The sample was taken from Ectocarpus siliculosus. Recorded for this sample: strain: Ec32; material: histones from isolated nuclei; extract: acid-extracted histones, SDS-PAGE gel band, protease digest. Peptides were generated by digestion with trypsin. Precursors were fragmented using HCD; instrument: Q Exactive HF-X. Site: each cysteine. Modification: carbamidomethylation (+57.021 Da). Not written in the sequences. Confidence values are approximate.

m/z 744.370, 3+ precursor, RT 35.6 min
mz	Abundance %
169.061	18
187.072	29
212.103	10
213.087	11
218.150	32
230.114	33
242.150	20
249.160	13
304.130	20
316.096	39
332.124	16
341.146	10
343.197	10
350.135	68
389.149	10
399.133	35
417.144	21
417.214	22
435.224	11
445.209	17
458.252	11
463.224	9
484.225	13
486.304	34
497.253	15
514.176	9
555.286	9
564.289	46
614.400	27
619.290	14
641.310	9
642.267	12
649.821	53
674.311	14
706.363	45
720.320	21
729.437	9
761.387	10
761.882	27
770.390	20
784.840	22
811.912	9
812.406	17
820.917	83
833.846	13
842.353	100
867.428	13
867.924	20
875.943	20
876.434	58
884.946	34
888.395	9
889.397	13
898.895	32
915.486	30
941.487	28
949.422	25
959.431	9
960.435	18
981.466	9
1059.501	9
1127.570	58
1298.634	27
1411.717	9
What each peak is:
486.304: y4
614.400: y5
915.486: y8
458.252: y8^2
1127.570: y10
564.289: y10^2
1298.634: y12
649.821: y12^2
1411.717: y13
706.363: y13^2
770.390: y14^2
820.917: y15^2
884.946: y16^2
941.487: y17^2
187.072: b2
350.135: b3
463.224: b4
555.286: y10-H2O^2
641.310: y12-NH3^2
761.387: y14-H2O^2
761.882: y14-NH3^2
811.912: y15-H2O^2
812.406: y15-NH3^2
875.943: y16-H2O^2
876.434: y16-NH3^2
169.061: b2-H2O
332.124: b3-H2O
445.209: b4-H2O
674.311: b6-H2O
435.224: a4
212.103: internal NP
213.087: internal PD
230.114: internal QT
242.150: internal LQ
343.197: internal LQT
514.176: internal PDGED
Candidate peptides:
1. EGYLQTQIGNPDGEDKPNKK (0.99)
PTMs: none | Monoisotopic mass: 2230.0866 Da | Protein: fructose-bisphosphate aldolase (Esi_0138_0072, D7FJY2) | Residues: 265-284 | Precursor neutral mass: 2230.088 Da | Order taken from the database: E1-G2, G9-N10, P11-D12, G13-D15, P17-K20